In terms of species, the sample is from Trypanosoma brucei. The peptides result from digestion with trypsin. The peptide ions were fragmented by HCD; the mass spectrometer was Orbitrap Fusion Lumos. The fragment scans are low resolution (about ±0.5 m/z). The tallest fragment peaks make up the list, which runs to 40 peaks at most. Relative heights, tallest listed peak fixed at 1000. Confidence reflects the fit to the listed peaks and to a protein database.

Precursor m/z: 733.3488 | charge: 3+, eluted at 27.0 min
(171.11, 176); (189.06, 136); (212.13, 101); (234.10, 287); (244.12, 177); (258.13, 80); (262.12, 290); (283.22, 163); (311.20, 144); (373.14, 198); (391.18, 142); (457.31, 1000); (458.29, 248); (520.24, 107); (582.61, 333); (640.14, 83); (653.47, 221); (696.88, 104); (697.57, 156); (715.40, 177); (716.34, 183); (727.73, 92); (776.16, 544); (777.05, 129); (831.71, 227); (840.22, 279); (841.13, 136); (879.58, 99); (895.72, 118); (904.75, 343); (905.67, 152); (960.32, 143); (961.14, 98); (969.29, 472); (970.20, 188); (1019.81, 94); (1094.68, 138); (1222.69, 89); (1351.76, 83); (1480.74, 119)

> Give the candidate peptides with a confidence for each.
C[Carbamidomethyl]TEEQSANDGRAPEPVPGGVK (99%)

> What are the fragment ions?
y5	457.31
y16(2+)	776.16
y19(2+)	969.29
y18(2+)	904.75
y12(2+)	582.61
b2	262.12
a2	234.10
y17(2+)	840.22
y5 13C	458.29
y7	653.47
b3-H2O	373.14
b2-H2O	244.12
b3	391.18
y18-H2O(2+)	895.72
b4	520.24
y14(2+)	696.88
y9	879.58
y20(2+)	1019.81
precursor-H2O(3+)	727.73
y13(2+)	640.14

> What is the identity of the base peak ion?
The ion y5 accounts for m/z 457.31: the last 5 residues (PGGVK), charge 1+.

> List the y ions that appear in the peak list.
y5, y7, y9, y12, y13, y14, y16, y17, y18, y19 and y20.

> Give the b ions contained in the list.
b2, b3 and b4.